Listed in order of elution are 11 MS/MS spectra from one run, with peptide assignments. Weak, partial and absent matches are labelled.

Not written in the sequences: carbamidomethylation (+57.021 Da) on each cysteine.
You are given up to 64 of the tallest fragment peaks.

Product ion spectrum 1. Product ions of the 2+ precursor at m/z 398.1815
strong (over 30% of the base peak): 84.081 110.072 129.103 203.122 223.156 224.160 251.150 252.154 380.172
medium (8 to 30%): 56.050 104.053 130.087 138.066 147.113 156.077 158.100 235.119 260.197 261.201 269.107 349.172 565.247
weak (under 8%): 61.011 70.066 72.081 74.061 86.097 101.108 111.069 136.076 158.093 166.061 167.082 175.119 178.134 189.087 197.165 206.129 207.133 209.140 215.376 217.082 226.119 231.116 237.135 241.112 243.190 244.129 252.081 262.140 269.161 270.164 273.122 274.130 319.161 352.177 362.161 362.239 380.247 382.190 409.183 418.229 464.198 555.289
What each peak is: 147.113 y1 +K, 262.140 y2 +D, 349.172 y3 +S, 464.198 y4 +D, 565.247 y5 +T, 231.116 b2 +MV, 129.103 y1-H2O, 130.087 y1-NH3, 244.129 y2-H2O, 203.122 a2, 72.081 imm(V), 74.061 imm(T), 84.081 imm(K-NH3), 101.108 imm(K), 104.053 imm(M)
Likeliest peptide: MVTDSDK (prob. 0.80)
Precursor neutral mass: 794.348 Da

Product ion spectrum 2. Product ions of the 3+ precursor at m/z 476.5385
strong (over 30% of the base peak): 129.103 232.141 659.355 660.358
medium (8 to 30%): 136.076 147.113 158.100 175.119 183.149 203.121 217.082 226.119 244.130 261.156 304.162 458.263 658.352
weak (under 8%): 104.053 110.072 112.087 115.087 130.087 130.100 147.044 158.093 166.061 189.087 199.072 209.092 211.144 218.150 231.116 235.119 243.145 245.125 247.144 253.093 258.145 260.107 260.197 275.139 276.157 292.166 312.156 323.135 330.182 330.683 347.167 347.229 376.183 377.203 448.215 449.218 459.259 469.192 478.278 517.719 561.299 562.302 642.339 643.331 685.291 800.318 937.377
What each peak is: 175.119 y1 +R, 304.162 y2 +E, 685.291 y5 +HED, 800.318 y6 +D, 937.377 y7 +H, 469.192 y7++, 517.719 y8++ +P, 231.116 b2 +MV, 158.093 y1-NH3, 203.121 a2, 104.053 imm(M), 110.072 imm(H), 112.087 imm(R-NH3), 136.076 imm(Y)
Likeliest peptide: MVYPHDHEDER (prob. 0.95)
Chemical formula: C60H86N18O21S; Explained intensity: 19%; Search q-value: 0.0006; Precursor neutral mass: 1426.594 Da; Residues the ladder does not order: M1-V2, H7-D9

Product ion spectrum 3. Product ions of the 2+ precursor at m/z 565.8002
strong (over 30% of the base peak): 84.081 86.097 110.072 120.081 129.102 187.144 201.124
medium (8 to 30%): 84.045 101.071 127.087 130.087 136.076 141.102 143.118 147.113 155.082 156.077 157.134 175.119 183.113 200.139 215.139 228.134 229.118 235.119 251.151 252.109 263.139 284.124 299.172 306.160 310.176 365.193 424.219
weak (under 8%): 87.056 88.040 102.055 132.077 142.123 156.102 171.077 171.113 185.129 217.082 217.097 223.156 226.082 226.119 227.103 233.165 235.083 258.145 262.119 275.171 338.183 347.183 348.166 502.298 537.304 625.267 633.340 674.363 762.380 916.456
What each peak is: 147.113 y1 +K, 275.171 y2 +Q, 502.298 y4 +NI, 633.340 y5 +M, 762.380 y6 +E, 916.456 y8 +GP, 215.139 b2 +TI, 129.102 y1-H2O, 130.087 y1-NH3, 258.145 y2-NH3, 187.144 a2, 284.124 internal GPE, 84.045 imm(E-H2O), 84.081 imm(K-NH3), 86.097 imm(L/I), 87.056 imm(N), 101.071 imm(Q), 102.055 imm(E)
Likeliest peptide: TIGPEMNIQK (prob. 0.90)
Chemical formula: C48H83N13O16S; Explained intensity: 42%; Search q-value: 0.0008; Precursor neutral mass: 1129.586 Da; Residues the ladder does not order: T1-I2, G3-P4, N7-I8

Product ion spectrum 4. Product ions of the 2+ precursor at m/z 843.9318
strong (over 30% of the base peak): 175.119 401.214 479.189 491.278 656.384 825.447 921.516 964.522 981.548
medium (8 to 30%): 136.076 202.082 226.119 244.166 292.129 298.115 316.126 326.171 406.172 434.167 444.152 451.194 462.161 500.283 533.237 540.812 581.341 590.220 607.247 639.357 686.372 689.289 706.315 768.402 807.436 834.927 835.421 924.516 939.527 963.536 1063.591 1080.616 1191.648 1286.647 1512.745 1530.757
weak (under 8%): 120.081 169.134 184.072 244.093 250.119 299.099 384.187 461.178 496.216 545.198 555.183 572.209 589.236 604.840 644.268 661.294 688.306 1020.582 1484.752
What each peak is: 175.119 y1 +R, 401.214 y3 +PE, 656.384 y5 +VR, 981.548 y8 +PVE, 491.278 y8++, 1080.616 y9 +V, 540.812 y9++, 604.840 y10++ +Q, 686.372 y11++ +Y, 202.082 b3 +GGS, 316.126 b4 +N, 479.189 b5 +Y, 607.247 b6 +Q, 706.315 b7 +V, 1286.647 b12, 1512.745 b14 +PE, 384.187 y3-NH3, 639.357 y5-NH3, 768.402 y6-NH3, 963.536 y8-H2O, 964.522 y8-NH3, 1063.591 y9-NH3, 1191.648 y10-NH3, 184.072 b3-H2O, 298.115 b4-H2O, 299.099 b4-NH3, 461.178 b5-H2O, 462.161 b5-NH3, 589.236 b6-H2O, 590.220 b6-NH3, 688.306 b7-H2O, 689.289 b7-NH3, 451.194 a5, 1484.752 a14, 834.927 precursor-H2O++, 835.421 precursor-NH3++, 292.129 internal YQ, 326.171 internal PVE, 406.172 internal NYQ, 581.341 internal PVEVR, 136.076 imm(Y)
Likeliest peptide: GGSNYQVPVEVRPER (prob. 0.99)
Chemical formula: C72H115N23O24; Explained intensity: 73%; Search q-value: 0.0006; Protein: Small ribosomal subunit protein uS7 (rpsG, P66615); Precursor neutral mass: 1685.849 Da; Residues the ladder does not order: G1-S3, P8-E10, V11-R12, P13-E14

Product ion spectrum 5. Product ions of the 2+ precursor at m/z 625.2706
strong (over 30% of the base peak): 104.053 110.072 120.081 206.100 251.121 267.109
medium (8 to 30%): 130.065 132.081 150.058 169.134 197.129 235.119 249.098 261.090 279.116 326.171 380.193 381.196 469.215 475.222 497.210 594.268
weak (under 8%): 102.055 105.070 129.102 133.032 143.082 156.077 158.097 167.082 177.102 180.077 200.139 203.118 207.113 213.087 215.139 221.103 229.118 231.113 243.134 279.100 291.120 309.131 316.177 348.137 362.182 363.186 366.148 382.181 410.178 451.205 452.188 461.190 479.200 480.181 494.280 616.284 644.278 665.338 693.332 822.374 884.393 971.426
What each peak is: 150.058 y1 +M, 279.100 y2 +E, 475.222 y4 +PV, 884.393 y8, 279.116 b2 +MF, 366.148 b3 +S, 261.090 y2-H2O, 594.268 y5-H2O, 348.137 b3-H2O, 251.121 a2, 169.134 internal PV-CO, 197.129 internal PV, 229.118 internal VE, 235.119 internal HP, 309.131 internal GNH, 326.171 internal PVE, 410.178 internal TGNH, 102.055 imm(E), 104.053 imm(M), 110.072 imm(H), 120.081 imm(F)
Likeliest peptide: MFSTGNHPVEM (prob. 0.65)
Precursor neutral mass: 1248.527 Da

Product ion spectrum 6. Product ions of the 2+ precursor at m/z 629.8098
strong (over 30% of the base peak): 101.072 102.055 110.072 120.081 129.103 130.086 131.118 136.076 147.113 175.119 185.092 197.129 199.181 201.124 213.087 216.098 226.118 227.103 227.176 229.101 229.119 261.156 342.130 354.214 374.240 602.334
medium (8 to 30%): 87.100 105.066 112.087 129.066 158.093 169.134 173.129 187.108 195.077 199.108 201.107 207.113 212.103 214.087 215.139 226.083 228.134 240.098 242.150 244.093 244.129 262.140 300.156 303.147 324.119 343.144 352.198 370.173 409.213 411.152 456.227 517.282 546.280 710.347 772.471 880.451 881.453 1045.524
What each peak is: 147.113 y1 +K, 261.156 y2 +N, 374.240 y3 +I, 602.334 y5 +PM, 213.087 b2 +DP, 342.130 b3 +E, 129.103 y1-H2O, 130.086 y1-NH3, 244.129 y2-NH3, 195.077 b2-H2O, 324.119 b3-H2O, 411.152 b4-H2O, 185.092 a2, 343.144 internal NPM, 456.227 internal LNPM, 102.055 imm(E)
Likeliest peptide: DPESLNPMINK isolated at M+1 (prob. 0.99)
Chemical formula: C53H88N14O19S; Explained intensity: 31%; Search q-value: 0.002; Protein: AAA family ATPase (dak, Q0H0H0); Precursor neutral mass: 1257.605 Da (M+1 peak); Residues the ladder does not order: D1-P2, S4-N6, P7-M8

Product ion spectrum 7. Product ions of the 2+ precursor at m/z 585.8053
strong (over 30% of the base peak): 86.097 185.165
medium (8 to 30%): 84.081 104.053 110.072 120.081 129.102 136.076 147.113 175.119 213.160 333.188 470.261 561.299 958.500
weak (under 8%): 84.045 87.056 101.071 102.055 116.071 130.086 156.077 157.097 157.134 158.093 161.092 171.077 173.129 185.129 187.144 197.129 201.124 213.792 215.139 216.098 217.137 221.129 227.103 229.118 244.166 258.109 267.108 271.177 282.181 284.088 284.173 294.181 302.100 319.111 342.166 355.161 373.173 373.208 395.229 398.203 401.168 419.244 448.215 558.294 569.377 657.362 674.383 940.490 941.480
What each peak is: 147.113 y1 +K, 294.181 y2 +F, 395.229 y3 +T, 558.294 y4 +Y, 657.362 y5 +V, 213.160 b2 +IV, 129.102 y1-H2O, 130.086 y1-NH3, 185.165 a2, 201.124 internal VE-CO, 229.118 internal VE, 284.088 internal EGD-H2O, 302.100 internal EGD, 401.168 internal VEGD, 84.045 imm(E-H2O), 84.081 imm(K-NH3), 86.097 imm(L/I), 102.055 imm(E), 120.081 imm(F), 136.076 imm(Y)
Likeliest peptide: IVEGDVYTFK (prob. 0.85)
Chemical formula: C55H83N11O17; Explained intensity: 56%; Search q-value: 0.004; Precursor neutral mass: 1169.596 Da; Residues the ladder does not order: I1-V2, E3-D5

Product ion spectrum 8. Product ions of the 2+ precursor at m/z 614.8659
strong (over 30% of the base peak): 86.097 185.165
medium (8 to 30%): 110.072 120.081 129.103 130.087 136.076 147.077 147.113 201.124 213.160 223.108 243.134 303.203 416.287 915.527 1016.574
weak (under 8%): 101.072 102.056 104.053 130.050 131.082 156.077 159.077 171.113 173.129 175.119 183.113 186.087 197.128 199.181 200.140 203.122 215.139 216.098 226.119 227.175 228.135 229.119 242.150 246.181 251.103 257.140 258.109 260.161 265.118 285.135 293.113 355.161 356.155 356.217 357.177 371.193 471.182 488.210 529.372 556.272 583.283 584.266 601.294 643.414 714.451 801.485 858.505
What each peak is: 147.113 y1 +K, 246.181 y2 +V, 303.203 y3 +G, 416.287 y4 +L, 529.372 y5 +L, 643.414 y6 +N, 714.451 y7 +A, 801.485 y8 +S, 858.505 y9 +G, 915.527 y10 +G, 1016.574 y11 +T, 213.160 b2 +IV, 129.103 y1-H2O, 130.087 y1-NH3, 185.165 a2, 131.082 internal TG-CO, 159.077 internal TG, 171.113 internal LG, 173.129 internal VT-CO, 183.113 internal VT-H2O, 186.087 internal AN, 199.181 internal LL-CO, 200.140 internal NL-CO, 201.124 internal VT, 216.098 internal TGG, 227.175 internal LL, 228.135 internal NL, 86.097 imm(L/I)
Likeliest peptide: IVTGGSANLLGVK (prob. 0.99)
Chemical formula: C54H97N15O17; Explained intensity: 66%; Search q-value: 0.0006; Protein: Cell division protein FtsA (ftsA, P63764); Precursor neutral mass: 1227.717 Da; Residues the ladder does not order: I1-V2

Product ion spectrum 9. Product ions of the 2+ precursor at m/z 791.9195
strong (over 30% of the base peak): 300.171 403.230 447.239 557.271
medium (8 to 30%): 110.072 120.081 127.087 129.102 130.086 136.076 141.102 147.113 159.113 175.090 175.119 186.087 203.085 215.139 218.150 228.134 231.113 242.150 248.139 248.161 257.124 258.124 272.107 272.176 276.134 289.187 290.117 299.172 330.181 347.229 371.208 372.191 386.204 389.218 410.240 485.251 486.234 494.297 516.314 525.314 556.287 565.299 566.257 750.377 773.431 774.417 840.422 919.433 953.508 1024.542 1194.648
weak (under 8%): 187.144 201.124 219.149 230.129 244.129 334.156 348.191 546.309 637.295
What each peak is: 147.113 y1 +K, 525.314 y5, 840.422 y8 +AED, 953.508 y9 +L, 1024.542 y10 +A, 1194.648 y12 +GL, 203.085 b2 +AM, 290.117 b3 +S, 129.102 y1-H2O, 130.086 y1-NH3, 272.107 b3-H2O, 175.090 a2, 110.072 imm(H)
Likeliest peptide: AMSVGLALAEDHLAGK (prob. 0.98)
Chemical formula: C68H115N19O22S; Explained intensity: 19%; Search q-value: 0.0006; Protein: Transketolase (tkt, P66962); Precursor neutral mass: 1581.824 Da; Residues the ladder does not order: A1-M2, G5-L6, A9-D11, H12-G15

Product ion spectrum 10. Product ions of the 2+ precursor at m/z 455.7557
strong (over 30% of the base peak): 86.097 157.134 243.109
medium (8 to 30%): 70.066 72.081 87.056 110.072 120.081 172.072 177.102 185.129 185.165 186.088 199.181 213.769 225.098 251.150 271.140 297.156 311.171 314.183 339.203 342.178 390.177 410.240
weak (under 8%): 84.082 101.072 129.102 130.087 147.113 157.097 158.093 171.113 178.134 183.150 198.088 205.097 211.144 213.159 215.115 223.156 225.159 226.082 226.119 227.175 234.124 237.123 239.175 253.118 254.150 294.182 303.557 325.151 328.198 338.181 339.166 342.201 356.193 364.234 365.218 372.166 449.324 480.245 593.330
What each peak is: 147.113 y1 +K, 294.182 y2 +F, 365.218 y3 +A, 480.245 y4 +D, 593.330 y5 +L, 205.097 b2 +GF, 129.102 y1-H2O, 130.087 y1-NH3, 177.102 a2, 342.201 internal LLD, 84.082 imm(K-NH3), 86.097 imm(L/I), 120.081 imm(F)
Likeliest peptide: GFLLDAFK (prob. 0.90)
Chemical formula: C45H67N9O11; Explained intensity: 27%; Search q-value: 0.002; Protein: Aspartate--tRNA ligase (aspS, P67014); Precursor neutral mass: 909.497 Da; Residues the ladder does not order: G1-F2

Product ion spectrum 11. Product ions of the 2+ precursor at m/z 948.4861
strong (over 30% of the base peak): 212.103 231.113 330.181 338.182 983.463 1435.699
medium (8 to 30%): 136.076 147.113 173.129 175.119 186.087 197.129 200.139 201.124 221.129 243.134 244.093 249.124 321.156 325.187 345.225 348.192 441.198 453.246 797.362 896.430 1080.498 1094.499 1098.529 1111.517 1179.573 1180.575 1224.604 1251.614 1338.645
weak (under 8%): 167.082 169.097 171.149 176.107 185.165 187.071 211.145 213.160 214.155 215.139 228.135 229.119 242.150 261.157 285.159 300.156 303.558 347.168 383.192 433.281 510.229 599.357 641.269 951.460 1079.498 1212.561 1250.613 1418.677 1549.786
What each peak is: 175.119 y1 +R, 338.182 y2 +Y, 510.229 y4 +GD, 641.269 y5 +M, 797.362 y7 +GV, 896.430 y8 +V, 983.463 y9 +S, 1111.517 y10 +Q, 1224.604 y11 +I, 1338.645 y12 +N, 1435.699 y13 +P, 249.124 b2 +FT, 348.192 b3 +V, 321.156 y2-NH3, 1094.499 y10-NH3, 1418.677 y13-NH3, 231.113 b2-H2O, 330.181 b3-H2O, 221.129 a2, 173.129 internal TV-CO, 185.165 internal VL-CO, 200.139 internal NI-CO, 201.124 internal TV, 211.145 internal LP, 212.103 internal PN, 213.160 internal VL, 214.155 internal IQ-CO, 228.135 internal NI, 242.150 internal IQ, 325.187 internal LPN, 453.246 internal PNIQ, 136.076 imm(Y)
Likeliest peptide: FTVLPNIQSVGVMGDYR (prob. 0.99)
Chemical formula: C85H134N22O25S; Explained intensity: 74%; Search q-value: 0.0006; Protein: GMP synthase [glutamine-hydrolyzing] (guaA, P64296); Precursor neutral mass: 1894.958 Da; Residues the ladder does not order: F1-T2, G11-V12, G14-D15

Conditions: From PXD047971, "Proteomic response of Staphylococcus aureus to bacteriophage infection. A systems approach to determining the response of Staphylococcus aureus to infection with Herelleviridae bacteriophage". Material from Staphylococcus aureus was analysed. The study asks how a phage-resistant clinical Staphylococcus aureus strain of sequence type 239 responds to infection with a Herelleviridae phage. Exponential cultures were either infected with phage vB_SauM-515A1 at MOI 10 or left uninfected for 30 min, in three biological replicates, and analysed by proteomics alongside transcriptomics. Experimental condition: strain: SA191REV (sequence type 239); material: cells; medium: LB. Digestion: trypsin. MS/MS acquired on Q Exactive HF.